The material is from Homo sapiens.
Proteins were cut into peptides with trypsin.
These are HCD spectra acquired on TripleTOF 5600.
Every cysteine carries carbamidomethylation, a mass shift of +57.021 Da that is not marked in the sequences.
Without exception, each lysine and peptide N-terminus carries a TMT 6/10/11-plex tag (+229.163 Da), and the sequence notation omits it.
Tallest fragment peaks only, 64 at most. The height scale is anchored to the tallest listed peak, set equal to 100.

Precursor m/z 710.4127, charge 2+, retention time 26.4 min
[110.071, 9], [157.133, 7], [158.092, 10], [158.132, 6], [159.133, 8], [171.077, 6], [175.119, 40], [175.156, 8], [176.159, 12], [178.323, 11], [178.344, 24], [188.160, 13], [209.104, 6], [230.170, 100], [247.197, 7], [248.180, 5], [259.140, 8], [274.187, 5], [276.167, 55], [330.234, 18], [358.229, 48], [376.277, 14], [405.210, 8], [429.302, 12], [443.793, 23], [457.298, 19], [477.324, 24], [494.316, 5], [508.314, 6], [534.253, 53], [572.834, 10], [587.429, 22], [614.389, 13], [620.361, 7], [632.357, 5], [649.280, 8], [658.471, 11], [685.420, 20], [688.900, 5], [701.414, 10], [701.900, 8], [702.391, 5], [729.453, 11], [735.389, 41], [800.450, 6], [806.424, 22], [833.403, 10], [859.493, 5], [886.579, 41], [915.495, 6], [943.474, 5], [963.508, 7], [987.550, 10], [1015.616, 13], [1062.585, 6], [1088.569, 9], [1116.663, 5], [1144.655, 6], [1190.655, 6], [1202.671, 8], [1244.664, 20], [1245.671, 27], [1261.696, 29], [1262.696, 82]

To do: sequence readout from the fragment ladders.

From precursor m/z 710.4127 and charge 2+, the neutral mass comes to 1418.811 Da.

From the C-terminus, the y series, with water plus one proton (19.018) as its origin:
y1 175.119: +156.101 = R
y2 276.167: +101.048 = T
y3 405.210: +129.043 = E
y4 534.253: +129.043 = E
y5 649.280: +115.027 = D
y7 833.403: +184.123 = perhaps A + L/I (order unknown)
Last y ion to whole peptide (MH+): 586.42 = K(+229.16) with the terminal +229.16

For the b series, read from the N-terminus and start from a proton (1.007):
b1 587.429: +586.422 = K(+229.16) with the terminal +229.16
b2 658.471: +71.042 = A
b4 886.579: +228.108 = perhaps D + L/I, or E + V, or M + P (order unknown)
b5 1015.616: +129.037 = E
b6 1144.655: +129.039 = E
From the final b ion to the full peptide (MH+, water subtracted): 257.15 = perhaps R + T (order unknown)

From b 658.471, y 649.280 and the neutral mass: 113.07 = L/I

The peptide KALDEETR is the match, with a theoretical mass of 1418.813 Da. The mass differences alone cannot distinguish L from I.

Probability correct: 0.99
Identified fragments:
175.12  y1 +R
276.17  y2 +T
405.21  y3 +E
534.25  y4 +E
649.28  y5 +D
833.40  y7 +AL
587.43  b1 +K
658.47  b2 +A
886.58  b4 +LD
443.79  b4^2+
1015.62  b5 +E
508.31  b5^2+
1144.66  b6 +E
572.83  b6^2+
158.09  y1-17
259.14  y2-17
1116.66  a6
701.41  precursor-18^2+
701.90  precursor-17^2+
230.17  intact tag